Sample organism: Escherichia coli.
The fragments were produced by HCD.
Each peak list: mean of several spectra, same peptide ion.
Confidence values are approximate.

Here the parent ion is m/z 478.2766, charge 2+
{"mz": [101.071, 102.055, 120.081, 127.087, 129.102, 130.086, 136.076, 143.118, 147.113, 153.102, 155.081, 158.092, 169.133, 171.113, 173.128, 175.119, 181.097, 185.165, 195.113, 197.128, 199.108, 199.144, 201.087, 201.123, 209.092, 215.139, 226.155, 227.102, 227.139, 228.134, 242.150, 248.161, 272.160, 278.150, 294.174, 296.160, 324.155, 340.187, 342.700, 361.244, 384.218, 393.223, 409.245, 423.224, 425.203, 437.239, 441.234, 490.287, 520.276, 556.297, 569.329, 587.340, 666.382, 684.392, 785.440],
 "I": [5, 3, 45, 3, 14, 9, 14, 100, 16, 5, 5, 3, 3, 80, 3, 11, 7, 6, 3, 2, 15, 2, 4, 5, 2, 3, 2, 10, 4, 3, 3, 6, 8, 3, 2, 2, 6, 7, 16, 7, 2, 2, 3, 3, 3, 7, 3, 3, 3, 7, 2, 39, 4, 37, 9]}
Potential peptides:
  AVTPPELTK (99%)
PTMs: none
Molecular formula: C43H74N10O14
Bond coverage: 7 of 8
Organism: Escherichia coli
Explained peaks: a2 (143.118) | b2 (171.113) | y5 (587.340) | y6 (684.392) | y1 (147.113) | y6++ (342.700) | int TP (199.108) | y1-H2O (129.102) | int PE (227.102) | y7 (785.440) | y1-NH3 (130.086) | b3 (272.160) | y3 (361.244) | int TP-H2O (181.097) | int PPEL (437.239) | int PEL (340.187) | y2 (248.161) | int PPE (324.155) | int VT (201.123) | b2-H2O (153.102) | y6-H2O (666.382) | int TPPE (425.203) | int PELT (441.234) | Imm-E (102.055) | int TPP-H2O (278.150) | int VT-CO (173.128) | y4 (490.287) | int LT (215.139) | int PP (195.113) | y5++ (294.174) | int LT-H2O (197.128) | y5-H2O (569.329) | y7-H2O++ (384.218) | int TPP (296.160) | int PE-H2O (209.092) | y7++ (393.223)